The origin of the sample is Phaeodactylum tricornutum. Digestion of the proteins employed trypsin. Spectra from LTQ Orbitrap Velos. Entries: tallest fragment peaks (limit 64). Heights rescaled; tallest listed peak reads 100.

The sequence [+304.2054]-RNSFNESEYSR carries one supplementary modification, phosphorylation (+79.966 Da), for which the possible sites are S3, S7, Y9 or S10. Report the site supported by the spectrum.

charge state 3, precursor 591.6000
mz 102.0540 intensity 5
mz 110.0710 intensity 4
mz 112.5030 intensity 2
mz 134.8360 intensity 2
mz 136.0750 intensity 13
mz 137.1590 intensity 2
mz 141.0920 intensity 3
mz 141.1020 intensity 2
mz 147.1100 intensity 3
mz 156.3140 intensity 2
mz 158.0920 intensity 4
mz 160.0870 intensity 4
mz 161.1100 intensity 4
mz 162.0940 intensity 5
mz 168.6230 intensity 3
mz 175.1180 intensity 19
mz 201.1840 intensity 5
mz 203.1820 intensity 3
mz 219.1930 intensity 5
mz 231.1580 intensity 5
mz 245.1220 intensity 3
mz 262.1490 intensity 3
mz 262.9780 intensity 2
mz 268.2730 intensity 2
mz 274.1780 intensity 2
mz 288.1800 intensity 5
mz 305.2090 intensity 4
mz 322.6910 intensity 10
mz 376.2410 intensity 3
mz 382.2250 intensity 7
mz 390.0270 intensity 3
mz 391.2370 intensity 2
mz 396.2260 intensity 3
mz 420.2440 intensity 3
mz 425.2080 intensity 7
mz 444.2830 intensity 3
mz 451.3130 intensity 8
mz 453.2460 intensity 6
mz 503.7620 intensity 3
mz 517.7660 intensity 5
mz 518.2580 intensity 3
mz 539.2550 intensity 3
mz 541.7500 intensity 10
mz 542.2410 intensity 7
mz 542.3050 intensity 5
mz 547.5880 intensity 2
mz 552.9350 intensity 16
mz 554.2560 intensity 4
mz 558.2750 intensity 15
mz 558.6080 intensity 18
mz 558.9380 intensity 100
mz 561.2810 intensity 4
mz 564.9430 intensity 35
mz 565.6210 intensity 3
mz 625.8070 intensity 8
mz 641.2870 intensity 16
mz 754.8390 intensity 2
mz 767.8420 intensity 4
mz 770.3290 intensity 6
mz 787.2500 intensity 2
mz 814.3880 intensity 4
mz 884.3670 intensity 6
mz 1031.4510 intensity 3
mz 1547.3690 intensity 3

Looking at y5 at 641.2870, y6 at 770.3290 and y7 at 884.3670, the match is with S3, not with S7. When tested against y3 at 425.2080, y5 at 641.2870 and y7 at 884.3670, the placement at S3 holds and the placement at Y9 does not. y3 at 425.2080, y5 at 641.2870 and y7 at 884.3670 will fit S3 but will not fit S10. The modification sits at S3, so the peptide is [+304.2054]-RNS[+79.9663]FNESEYSR.

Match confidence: high
Fragment matches: [(175.1180, "y1"), (262.1490, "y2"), (425.2080, "y3"), (554.2560, "y4"), (641.2870, "y5"), (770.3290, "y6"), (884.3670, "y7"), (1031.4510, "y8"), (231.1580, "b1++"), (288.1800, "b2++"), (158.0920, "y1-NH3"), (245.1220, "y2-NH3"), (322.6910, "b3-H3PO4++"), (396.2260, "b4-H3PO4++"), (453.2460, "b5-H3PO4++"), (517.7660, "b6-H3PO4++"), (561.2810, "b7-H3PO4++"), (625.8070, "b8-H3PO4++"), (558.9380, "p-H3PO4+++"), (102.0540, "imm E"), (136.0750, "imm Y"), (305.2090, "cleaved tag")]